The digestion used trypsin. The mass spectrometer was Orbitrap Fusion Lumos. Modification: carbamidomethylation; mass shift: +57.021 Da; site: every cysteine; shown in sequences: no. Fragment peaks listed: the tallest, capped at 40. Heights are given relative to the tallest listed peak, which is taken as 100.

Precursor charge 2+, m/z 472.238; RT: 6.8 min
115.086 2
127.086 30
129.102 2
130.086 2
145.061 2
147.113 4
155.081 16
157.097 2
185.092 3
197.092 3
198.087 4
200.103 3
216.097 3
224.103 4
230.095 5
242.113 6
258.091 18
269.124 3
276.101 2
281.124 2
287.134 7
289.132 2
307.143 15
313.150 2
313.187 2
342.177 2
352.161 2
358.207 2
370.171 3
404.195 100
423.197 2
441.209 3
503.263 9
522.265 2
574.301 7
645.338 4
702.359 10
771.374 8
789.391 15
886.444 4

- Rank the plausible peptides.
  GPGSAADGRR, probability 90% or GPSGAADGRR, probability 5%
The order of two neighbouring residues is in doubt.

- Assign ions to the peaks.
  127.086 [a2], 155.081 [b2], 789.391 [y8], 503.263 [y4], 771.374 [y8-H2O], 574.301 [y5], 287.134 [internal GSAA], 242.113 [internal PGS], 645.338 [y6], 198.087 [internal GSA-H2O], 224.103 [internal PGS-H2O], 886.444 [y9], 441.209 [b6], 216.097 [internal GSA], 370.171 [b5], 352.161 [b5-H2O], 423.197 [b6-H2O], 342.177 [a5], 281.124 [b4-H2O], 313.150 [internal PGSA]

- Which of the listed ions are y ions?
  y4, y5, y6, y8 and y9.

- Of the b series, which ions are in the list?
  b2, b5 and b6.

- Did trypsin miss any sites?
  Yes: after R9 (1 in all).